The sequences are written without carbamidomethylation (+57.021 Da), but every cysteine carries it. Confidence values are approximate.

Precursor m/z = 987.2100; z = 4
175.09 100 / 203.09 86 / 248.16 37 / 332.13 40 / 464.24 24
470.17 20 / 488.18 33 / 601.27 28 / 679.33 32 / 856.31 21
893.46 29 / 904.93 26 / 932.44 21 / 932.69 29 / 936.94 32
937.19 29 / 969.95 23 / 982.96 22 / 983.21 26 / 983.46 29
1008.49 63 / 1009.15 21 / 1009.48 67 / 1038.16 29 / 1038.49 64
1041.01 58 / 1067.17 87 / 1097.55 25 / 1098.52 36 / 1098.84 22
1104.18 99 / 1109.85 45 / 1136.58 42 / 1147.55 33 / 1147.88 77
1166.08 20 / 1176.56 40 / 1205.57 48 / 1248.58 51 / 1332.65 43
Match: AMESSIQSSGDHQEQHISVQEMQELKDTLSQSETK
Reliability: 0.99
Next best: n/a
Modified residues: none
Calculated mass: 3944.8004 Da
Precursor error: +2.7 ppm
Matched intensity: 76%
Bonds covered: 17 of 34
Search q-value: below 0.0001
Fragment matches: 248.16 = y2, 464.24 = y4, 679.33 = y6, 893.46 = y8, 1008.49 = y9, 1136.58 = y10, 1041.01 = y18++, 1097.55 = y19++, 1166.08 = y20++, 1009.15 = y26+++, 1038.16 = y27+++, 1067.17 = y28+++, 1109.85 = y29+++, 1147.55 = y30+++, 1176.56 = y31+++, 1205.57 = y32+++, 1248.58 = y33+++, 203.09 = b2, 332.13 = b3, 488.18 = b5-H2O, 601.27 = b6-H2O, 175.09 = a2, 982.96 = p-NH3++++, 983.21 = p-NH3++++ M+1, 983.46 = p-NH3++++ M+2, 1009.48 = y26+++ M+1, 1038.49 = y27+++ M+1, 1147.88 = y30+++ M+1

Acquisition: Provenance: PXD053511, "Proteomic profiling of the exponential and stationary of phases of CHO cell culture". Species of origin: Cricetulus griseus. The sample: strain: CHO-K1GS (non-antibody producing); material: cell pellet; medium: CD FortiCHO with 4 mM L-glutamine; treatment: cycloheximide before harvest; dose: 100 µg/ml for 5 min; time: 96 h (exponential phase). Proteins were proteolysed with trypsin. The peptide ions were fragmented by HCD; the mass spectrometer was Orbitrap Eclipse.